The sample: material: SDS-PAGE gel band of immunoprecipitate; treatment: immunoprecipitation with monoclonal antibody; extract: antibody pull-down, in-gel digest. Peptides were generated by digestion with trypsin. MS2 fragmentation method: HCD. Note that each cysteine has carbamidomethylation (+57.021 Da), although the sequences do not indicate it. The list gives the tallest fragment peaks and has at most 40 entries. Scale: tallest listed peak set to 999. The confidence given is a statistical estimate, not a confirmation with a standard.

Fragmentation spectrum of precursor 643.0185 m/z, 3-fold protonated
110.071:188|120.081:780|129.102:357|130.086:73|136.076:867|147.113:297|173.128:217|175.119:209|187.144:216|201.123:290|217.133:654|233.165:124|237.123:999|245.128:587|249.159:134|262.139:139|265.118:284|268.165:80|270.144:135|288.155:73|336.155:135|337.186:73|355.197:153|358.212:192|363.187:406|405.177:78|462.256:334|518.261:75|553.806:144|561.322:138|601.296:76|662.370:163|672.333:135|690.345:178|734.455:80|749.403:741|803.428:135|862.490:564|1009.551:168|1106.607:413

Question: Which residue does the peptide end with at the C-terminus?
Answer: Lysine, K.

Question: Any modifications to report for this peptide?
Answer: None to report.

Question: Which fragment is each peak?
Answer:
  147.113 y1
  262.139 y2
  363.187 y3
  462.256 y4
  561.322 y5
  662.370 y6
  749.403 y7
  862.490 y8
  1009.551 y9
  1106.607 y10
  553.806 y10++
  265.118 b2
  336.155 b3
  129.102 y1-H2O
  130.086 y1-NH3
  405.177 b4-H2O
  518.261 b5-H2O
  690.345 b7-H2O
  803.428 b8-H2O
  237.123 a2
  173.128 int SL-CO
  201.123 int SL
  217.133 int PF-CO
  245.128 int PF
  270.144 int STV-H2O
  288.155 int STV
  358.212 int LPF
  120.081 imm. F
  136.076 imm. Y

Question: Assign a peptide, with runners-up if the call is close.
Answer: TYASLATLPFLSTVVTDK (99%)

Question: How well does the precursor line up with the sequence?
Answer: The error is -0.7 ppm relative to the theoretical m/z of 643.0189.

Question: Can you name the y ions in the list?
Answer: y1, y2, y3, y4, y5, y6, y7, y8, y9 and y10.

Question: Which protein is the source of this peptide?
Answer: Complex I assembly factor TMEM126B, mitochondrial (TMEM126B, Q8IUX1, Homo sapiens), residues 106 to 123.